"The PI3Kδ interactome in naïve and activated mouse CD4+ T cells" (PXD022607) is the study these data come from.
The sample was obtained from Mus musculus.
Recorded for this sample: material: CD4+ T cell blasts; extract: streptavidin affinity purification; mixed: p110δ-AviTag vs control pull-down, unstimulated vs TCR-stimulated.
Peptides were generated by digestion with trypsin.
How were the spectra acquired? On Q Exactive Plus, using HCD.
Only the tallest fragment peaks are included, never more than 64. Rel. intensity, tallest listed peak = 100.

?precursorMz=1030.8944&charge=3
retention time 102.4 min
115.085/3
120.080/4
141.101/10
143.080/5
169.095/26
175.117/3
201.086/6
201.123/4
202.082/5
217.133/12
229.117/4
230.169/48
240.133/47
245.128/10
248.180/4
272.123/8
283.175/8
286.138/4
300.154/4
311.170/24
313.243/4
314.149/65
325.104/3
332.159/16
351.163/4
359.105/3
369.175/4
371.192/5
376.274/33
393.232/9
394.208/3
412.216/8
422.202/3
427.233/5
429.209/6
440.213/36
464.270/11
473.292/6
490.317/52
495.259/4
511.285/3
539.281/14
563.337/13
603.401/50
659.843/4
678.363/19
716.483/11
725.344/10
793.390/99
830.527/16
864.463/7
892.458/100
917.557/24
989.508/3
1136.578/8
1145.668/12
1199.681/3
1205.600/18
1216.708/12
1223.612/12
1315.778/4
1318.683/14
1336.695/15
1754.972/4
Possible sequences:
- (tmt)-YAVDDVPFSIPAAAEVADLSNIINK(tmt) (confidence 99%)
Formula: C135[13C]8H226N30[15N]2O43; Precursor mass error: -2.5 ppm; Share of listed intensity explained: 92%; Measured neutral mass: 3089.661 Da; Residues whose order the peaks leave open: P11-E15, D18-L19
Interpreted peaks: y1 at 376.274, y2 at 490.317, y3 at 603.401, y4 at 716.483, y5 at 830.527, y6 at 917.557, y8 at 1145.668, y9 at 1216.708, y10 at 1315.778, y15 at 1754.972, b1 at 393.232, b2 at 464.270, b3 at 563.337, b4 at 678.363, b5 at 793.390, b6 at 892.458, b7 at 989.508, b8 at 1136.578, b9 at 1223.612, b10 at 1336.695, y2-NH3 at 473.292, y9-NH3 at 1199.681, b9-H2O at 1205.600, b10-H2O at 1318.683, a6 at 864.463, int. AA-CO at 115.085, int. PA-CO at 141.101, int. AA at 143.080, int. PA at 169.095, int. AE at 201.086, int. SI at 201.123, int. SN at 202.082, int. PF-CO at 217.133, int. EV at 229.117, int. PAA at 240.133, int. PF at 245.128, int. AAE at 272.123, int. AVD at 286.138, int. AEV at 300.154, int. PAAA at 311.170, int. PFS-H2O at 314.149, int. PFS at 332.159, int. AAEV at 371.192, int. PAAAE at 440.213, int. PAAAEV at 539.281, Imm-F at 120.080, cleaved tag at 230.169